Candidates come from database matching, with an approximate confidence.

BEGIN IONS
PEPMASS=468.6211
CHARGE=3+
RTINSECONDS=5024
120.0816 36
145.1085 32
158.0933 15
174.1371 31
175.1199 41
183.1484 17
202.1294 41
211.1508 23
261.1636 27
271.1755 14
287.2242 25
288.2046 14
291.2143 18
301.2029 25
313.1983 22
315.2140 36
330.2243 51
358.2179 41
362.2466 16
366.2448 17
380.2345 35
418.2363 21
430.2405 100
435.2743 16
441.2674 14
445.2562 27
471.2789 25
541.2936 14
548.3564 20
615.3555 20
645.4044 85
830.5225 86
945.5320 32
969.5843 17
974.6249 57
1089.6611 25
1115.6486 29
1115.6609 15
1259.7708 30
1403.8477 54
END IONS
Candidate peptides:
1. (itraq4)-K(itraq4)SPGTPK(itraq4)TR, probability 65%
2. (itraq4)-GAVK(itraq4)GARGMLR, probability 10%
More than one sequence is compatible with the scan.
Measured neutral mass: 1402.841 Da
Explained peaks for the leading candidate: 645.4044 y4 | 175.1199 y1 | 380.2345 b5++ | 145.1085 tag ion | 301.2029 b3++ | 548.3564 y3 | 158.0933 y1-NH3

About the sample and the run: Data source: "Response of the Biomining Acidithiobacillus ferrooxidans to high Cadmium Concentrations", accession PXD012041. Sample origin: Acidithiobacillus ferrooxidans ATCC 53993. Digestion was done with trypsin. The instrument in this experiment was TripleTOF 5600.